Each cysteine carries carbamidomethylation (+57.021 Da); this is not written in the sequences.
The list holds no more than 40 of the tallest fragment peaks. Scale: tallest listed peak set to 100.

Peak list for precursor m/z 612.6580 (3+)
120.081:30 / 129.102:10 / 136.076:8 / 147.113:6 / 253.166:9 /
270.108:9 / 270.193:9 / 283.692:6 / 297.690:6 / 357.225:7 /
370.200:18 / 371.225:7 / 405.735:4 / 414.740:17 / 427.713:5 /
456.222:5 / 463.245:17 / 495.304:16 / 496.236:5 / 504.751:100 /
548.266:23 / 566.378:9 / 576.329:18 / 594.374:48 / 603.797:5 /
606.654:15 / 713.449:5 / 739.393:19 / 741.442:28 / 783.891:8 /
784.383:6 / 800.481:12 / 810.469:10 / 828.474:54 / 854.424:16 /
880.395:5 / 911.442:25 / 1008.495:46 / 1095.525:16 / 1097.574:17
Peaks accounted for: 147.113 y1; 463.245 y3; 576.329 y4; 739.393 y5; 370.200 y5 2+; 854.424 y6; 427.713 y6 2+; 911.442 y7; 456.222 y7 2+; 1008.495 y8; 504.751 y8 2+; 1095.525 y9; 548.266 y9 2+; 783.891 y13 2+; 270.193 b2; 495.304 b4; 594.374 b5; 297.690 b5 2+; 741.442 b6; 371.225 b6 2+; 828.474 b7; 414.740 b7 2+; 1097.574 b10; 129.102 y1-H2O; 496.236 y8-NH3 2+; 253.166 b2-NH3; 810.469 b7-H2O; 405.735 b7-H2O 2+; 566.378 a5; 713.449 a6; 800.481 a7; 606.654 parent-H2O 3+; 270.108 PGD internal; 120.081 immonium F; 136.076 immonium Y
Best match: LRPQVFSPGDYICRK
Confidence: 0.99
Modified residues: only the fixed ones; Chemical formula: C82H130N24O22S; Mass error: +0.5 ppm; Intensity explained: 96%; Measured neutral mass: 1834.952 Da; Stretches of unproven order: L1-R2, P3-Q4, C13-R14

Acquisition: Peptide fragmentation: HCD. No biological sample was used; the peptides were synthesised.